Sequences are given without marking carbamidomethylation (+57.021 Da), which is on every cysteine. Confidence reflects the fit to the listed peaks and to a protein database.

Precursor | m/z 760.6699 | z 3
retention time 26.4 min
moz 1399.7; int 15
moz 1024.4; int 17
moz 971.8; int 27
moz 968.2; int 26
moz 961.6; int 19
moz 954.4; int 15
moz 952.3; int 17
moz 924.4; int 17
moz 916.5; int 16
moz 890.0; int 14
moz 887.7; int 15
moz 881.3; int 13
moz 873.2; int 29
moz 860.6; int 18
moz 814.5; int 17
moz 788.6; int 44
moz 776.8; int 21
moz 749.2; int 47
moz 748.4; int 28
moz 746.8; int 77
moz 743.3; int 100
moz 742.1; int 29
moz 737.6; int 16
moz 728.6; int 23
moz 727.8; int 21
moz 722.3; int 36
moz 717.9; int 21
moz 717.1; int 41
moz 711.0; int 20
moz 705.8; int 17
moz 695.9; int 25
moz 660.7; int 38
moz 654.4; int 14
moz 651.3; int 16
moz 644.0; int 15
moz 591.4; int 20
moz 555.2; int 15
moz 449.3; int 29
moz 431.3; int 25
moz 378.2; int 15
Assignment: TDESAREATEGGDANANAAAGSSK
Assignment confidence: confident
Modified residues: none
Mass error: -0.8 ppm
Intensity explained: 43%
Bond coverage: 10 of 23
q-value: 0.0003
Protein's organism: Trypanosoma brucei
Ion assignments:
moz 1399.7; int 15; ion ?
moz 1024.4; int 17; ion b22++
moz 971.8; int 27; ion b21-H2O++
moz 968.2; int 26; ion y21++
moz 961.6; int 19; ion y11+ or b9+
moz 954.4; int 15; ion ?
moz 952.3; int 17; ion b20++
moz 924.4; int 17; ion ?
moz 916.5; int 16; ion b19++
moz 890.0; int 14; ion ?
moz 887.7; int 15; ion ?
moz 881.3; int 13; ion b18++
moz 873.2; int 29; ion ?
moz 860.6; int 18; ion b8+
moz 814.5; int 17; ion ?
moz 788.6; int 44; ion b16++
moz 776.8; int 21; ion ?
moz 749.2; int 47; ion ?
moz 748.4; int 28; ion ?
moz 746.8; int 77; ion y17++
moz 743.3; int 100; ion ?
moz 742.1; int 29; ion ?
moz 737.6; int 16; ion y17-H2O++
moz 728.6; int 23; ion ?
moz 727.8; int 21; ion ?
moz 722.3; int 36; ion ?
moz 717.9; int 21; ion ?
moz 717.1; int 41; ion ?
moz 711.0; int 20; ion y16++
moz 705.8; int 17; ion ?
moz 695.9; int 25; ion b14++
moz 660.7; int 38; ion y15++ or b13++
moz 654.4; int 14; ion ?
moz 651.3; int 16; ion ?
moz 644.0; int 15; ion ?
moz 591.4; int 20; ion y7+
moz 555.2; int 15; ion ?
moz 449.3; int 29; ion y5+
moz 431.3; int 25; ion ?
moz 378.2; int 15; ion y4+

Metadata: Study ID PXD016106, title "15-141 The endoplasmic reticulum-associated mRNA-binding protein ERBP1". Sample: Trypanosoma brucei. Recorded for this sample: material: bloodstream-form cells, affinity-purified protein complexes; extract: tandem affinity purification eluate. Proteins were cut into peptides with trypsin. Instrument = LTQ Orbitrap; fragmentation = CID. Low-resolution MS/MS; allow 0.5 m/z on fragment masses.